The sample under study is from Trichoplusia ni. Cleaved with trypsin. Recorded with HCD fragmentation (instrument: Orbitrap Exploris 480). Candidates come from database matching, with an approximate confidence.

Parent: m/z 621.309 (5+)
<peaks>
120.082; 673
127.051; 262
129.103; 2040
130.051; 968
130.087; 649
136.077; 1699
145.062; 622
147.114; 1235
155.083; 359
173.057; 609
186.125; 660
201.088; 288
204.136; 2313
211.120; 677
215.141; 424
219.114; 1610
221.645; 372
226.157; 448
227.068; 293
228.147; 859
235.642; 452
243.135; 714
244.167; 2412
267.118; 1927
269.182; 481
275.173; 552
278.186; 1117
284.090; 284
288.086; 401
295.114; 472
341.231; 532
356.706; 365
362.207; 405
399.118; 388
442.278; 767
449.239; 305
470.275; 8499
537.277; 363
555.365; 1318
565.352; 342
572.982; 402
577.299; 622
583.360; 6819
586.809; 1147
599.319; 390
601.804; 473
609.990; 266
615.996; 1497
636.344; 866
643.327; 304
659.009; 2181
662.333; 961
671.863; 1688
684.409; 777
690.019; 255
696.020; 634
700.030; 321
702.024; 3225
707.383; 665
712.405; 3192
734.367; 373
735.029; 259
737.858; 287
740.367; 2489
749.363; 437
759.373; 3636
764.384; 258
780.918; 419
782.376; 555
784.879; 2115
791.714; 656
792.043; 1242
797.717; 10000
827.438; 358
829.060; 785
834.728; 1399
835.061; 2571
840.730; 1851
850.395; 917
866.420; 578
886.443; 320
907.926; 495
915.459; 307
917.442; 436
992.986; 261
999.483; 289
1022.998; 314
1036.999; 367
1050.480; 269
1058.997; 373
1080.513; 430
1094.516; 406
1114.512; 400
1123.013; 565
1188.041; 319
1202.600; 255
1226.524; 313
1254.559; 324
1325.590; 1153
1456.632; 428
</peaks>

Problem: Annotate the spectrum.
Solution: 147.114 y1+ +K, 204.136 y2+ +G, 275.173 y3+ +A, 362.207 y4+ +S, 449.239 y5+ +S, 577.299 y7+ +GA, 917.442 y10+ +PQD, 537.277 y11++ +R, 586.809 y12++ +V, 636.344 y13++ +V, 671.863 y14++ +A, 707.383 y15++ +A, 780.918 y16++ +F, 572.982 y17+++ +R, 615.996 y18+++ +E, 659.009 y19+++ +E, 702.024 y20+++ +E, 740.367 y21+++ +D, 759.373 y22+++ +G, 797.717 y23+++ +N[Deamidated], 840.730 y24+++ +E, 228.147 b2+ +AR, 341.231 b3+ +I, 470.275 b4+ +E, 235.642 b4++, 583.360 b5+ +L, 712.405 b6+ +E, 356.706 b6++, 827.438 b7+ +N[Deamidated], 999.483 b9+ +GD, 129.103 y1-H2O+, 130.087 y1-NH3+, 186.125 y2-H2O+, 211.120 b2-NH3+, 565.352 b5-H2O+, 907.926 b16-NH3++, 442.278 a4+, 555.365 a5+, 684.409 a6+, 145.062 internal-N[Deamidated]G-CO, 173.057 internal-N[Deamidated]G, 215.141 internal-IE-CO, 219.114 internal-FA, 243.135 internal-IE, 288.086 internal-N[Deamidated]GD, 120.082 Imm-F

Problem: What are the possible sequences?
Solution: ARIELEN[Deamidated]GDEEERFAAVVRPQDGASSAGK
Match confidence: 0.95